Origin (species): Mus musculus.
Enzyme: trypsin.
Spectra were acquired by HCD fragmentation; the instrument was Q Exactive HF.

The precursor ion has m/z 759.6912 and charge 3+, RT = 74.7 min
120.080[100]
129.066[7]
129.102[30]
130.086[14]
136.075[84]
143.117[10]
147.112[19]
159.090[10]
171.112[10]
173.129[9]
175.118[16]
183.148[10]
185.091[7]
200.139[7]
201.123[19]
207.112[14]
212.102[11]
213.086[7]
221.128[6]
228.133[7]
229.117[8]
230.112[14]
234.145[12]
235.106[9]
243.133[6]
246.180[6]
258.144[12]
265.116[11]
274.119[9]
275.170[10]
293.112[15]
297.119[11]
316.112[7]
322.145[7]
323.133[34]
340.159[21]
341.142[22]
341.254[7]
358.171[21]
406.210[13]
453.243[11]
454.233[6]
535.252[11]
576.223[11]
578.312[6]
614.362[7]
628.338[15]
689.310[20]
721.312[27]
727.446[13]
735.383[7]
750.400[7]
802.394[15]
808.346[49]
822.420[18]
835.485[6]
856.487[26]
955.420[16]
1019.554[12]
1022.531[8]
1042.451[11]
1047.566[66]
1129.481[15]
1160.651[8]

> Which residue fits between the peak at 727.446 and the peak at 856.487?
The gap equals 129.041 and corresponds to glutamate (E), which has a residue mass of 129.043.

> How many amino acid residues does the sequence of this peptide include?
19 residues.

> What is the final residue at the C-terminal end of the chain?
Lysine, i.e. K.

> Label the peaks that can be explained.
147.11 is y1; 275.17 is y2; 406.21 is y3; 535.25 is y4; 721.31 is y6; 808.35 is y7; 955.42 is y8; 1042.45 is y9; 1129.48 is y10; 341.25 is b3; 614.36 is b5; 727.45 is b6; 856.49 is b7; 1019.55 is b8; 129.10 is y1-H2O; 130.09 is y1-NH3; 258.14 is y2-NH3; 207.11 is internal SF-CO; 235.11 is internal SF; 243.13 is internal LE; 265.12 is internal EY-CO; 274.12 is internal SW; 293.11 is internal EY; 316.11 is internal GEE; 120.08 is immonium F; 136.08 is immonium Y; 159.09 is immonium W

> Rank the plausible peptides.
- KIVSWLEYESSFSGEEMQK (0.99)